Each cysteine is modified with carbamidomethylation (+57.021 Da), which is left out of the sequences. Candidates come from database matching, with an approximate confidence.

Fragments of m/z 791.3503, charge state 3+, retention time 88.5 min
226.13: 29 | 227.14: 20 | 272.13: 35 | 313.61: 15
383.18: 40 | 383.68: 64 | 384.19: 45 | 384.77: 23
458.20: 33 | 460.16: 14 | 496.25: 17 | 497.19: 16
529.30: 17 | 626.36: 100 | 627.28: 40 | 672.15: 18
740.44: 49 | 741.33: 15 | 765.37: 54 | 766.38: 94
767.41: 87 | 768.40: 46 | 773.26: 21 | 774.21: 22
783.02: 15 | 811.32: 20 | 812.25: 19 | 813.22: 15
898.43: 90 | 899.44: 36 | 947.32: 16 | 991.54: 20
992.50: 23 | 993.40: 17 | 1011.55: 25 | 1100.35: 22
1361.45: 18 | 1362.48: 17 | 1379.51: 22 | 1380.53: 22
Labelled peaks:
- y2 +PR, 272.13
- y4 +SV, 458.20
- y5 +A, 529.30
- y6 +P, 626.36
- y6^2, 313.61
- y7 +N, 740.44
- y8 +A, 811.32
- y9 +S, 898.43
- y10 +I, 1011.55
- b9, 1100.35
- b11 +TC, 1361.45
- b11-18^2, 672.15
- b18-18^2, 992.50
- y6 13C, 627.28
- y7 13C, 741.33
- y9 13C, 899.44
- b11 13C, 1362.48
Assignment: VYCNM[Oxidation]ETGETCISANPASVPR
Probability: 0.99
Other contenders: nothing close
Modifications: oxidation on M5; Chemical formula: C96H154N28O36S3; Monoisotopic mass: 2371.0243 Da; Error: +2.0 ppm; Intensity explained: 44%; Protein's organism: Mus musculus; Neutral mass: 2371.029 Da

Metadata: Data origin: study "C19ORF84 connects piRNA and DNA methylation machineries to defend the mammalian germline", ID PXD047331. The analysed material came from Mus musculus. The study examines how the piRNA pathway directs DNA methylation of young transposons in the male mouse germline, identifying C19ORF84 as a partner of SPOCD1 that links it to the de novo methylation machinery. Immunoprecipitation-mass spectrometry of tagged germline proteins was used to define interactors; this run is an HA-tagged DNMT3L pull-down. Protease used: trypsin. The spectra come from Orbitrap Fusion Lumos, and fragmentation was by HCD. Fragment m/z values are accurate only to about 0.5.